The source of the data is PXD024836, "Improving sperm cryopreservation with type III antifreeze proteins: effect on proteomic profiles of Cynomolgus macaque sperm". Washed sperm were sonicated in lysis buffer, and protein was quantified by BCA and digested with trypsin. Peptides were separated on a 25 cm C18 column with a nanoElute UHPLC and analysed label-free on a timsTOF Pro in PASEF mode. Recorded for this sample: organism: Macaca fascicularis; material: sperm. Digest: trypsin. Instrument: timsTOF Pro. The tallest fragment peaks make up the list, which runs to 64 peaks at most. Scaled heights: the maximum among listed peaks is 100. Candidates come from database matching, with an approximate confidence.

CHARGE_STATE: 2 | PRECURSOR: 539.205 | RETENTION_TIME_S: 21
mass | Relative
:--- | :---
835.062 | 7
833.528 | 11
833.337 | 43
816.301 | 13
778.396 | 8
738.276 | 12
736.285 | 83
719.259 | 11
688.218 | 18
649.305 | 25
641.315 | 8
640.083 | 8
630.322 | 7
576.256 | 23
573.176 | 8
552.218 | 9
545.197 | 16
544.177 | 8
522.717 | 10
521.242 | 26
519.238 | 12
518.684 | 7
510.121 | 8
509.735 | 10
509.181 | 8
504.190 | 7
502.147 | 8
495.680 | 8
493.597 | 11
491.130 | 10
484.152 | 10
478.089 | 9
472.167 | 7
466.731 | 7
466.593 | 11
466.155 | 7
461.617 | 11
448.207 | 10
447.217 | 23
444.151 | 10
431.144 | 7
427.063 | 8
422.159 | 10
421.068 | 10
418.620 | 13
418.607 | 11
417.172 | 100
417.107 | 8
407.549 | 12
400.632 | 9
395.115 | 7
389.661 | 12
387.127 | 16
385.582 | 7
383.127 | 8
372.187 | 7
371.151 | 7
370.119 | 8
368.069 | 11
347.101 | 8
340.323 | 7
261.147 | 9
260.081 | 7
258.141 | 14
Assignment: EDPC[Carbamidomethyl]EGENK
ID confidence: 99%
Chemical formula: C41H64N12O20S | Theoretical neutral mass: 1076.4081 Da | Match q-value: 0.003 | Specificity: one end was not made by the enzyme | Order taken from the database: E1-D2, E7-K9
Ion assignments: 417.172 [y7(2+)] | 736.285 [y6] | 833.337 [y7] | 576.256 [y5] | 447.217 [y4] | 688.218 [b6] | 387.127 [internal PC[Carbamidomethyl]E] | 719.259 [y6-17] | 444.151 [internal PC[Carbamidomethyl]EG] | 347.101 [internal C[Carbamidomethyl]EG] | 372.187 [y3-18]